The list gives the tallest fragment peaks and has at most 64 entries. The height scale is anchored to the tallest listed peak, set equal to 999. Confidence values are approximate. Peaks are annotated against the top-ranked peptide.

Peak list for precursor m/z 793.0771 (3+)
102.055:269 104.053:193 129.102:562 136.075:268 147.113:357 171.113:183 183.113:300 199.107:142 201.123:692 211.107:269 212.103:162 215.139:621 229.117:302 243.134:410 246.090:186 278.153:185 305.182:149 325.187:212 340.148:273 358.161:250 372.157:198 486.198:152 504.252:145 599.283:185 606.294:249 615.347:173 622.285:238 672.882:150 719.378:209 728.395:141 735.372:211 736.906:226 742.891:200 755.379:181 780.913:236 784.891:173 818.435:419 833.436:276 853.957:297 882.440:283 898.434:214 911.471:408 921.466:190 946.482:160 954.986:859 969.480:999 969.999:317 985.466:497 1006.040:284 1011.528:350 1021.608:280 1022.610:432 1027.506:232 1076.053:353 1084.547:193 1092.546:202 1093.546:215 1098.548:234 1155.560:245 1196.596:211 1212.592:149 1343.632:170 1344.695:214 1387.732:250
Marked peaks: 147.113 [y1]; 305.182 [y3]; 672.882 [y13++]; 736.906 [y14++]; 818.435 [y15++]; 853.957 [y16++]; 911.471 [y17++]; 243.134 [b2]; 129.102 [y1-H2O]; 728.395 [y14-NH3++]; 102.055 [a1]; 215.139 [a2]; 136.075 [Imm-Y]
Possible sequences:
1) EIELADAYQNTGAQLVKEVASK (prob. 90%)
Monoisotopic mass: 2376.2173 Da | Error: -3.3 ppm | Intensity explained: 24% | Bonds covered: 8 of 21 | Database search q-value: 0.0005
Further peaks fit a co-eluting peptide: EIM(+15.99)NLSYLAEQMK/2 at m/z 793.38, with 278.153 [y2]; 606.294 [y5]; 719.378 [y6]; 882.440 [y7]; 1196.596 [y10]; 1343.632 [y11]

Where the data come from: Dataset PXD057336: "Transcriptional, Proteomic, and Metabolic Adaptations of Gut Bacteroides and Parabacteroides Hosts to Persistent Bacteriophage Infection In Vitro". Digestion protease: trypsin. How were the spectra acquired? On Orbitrap Exploris 480, using HCD.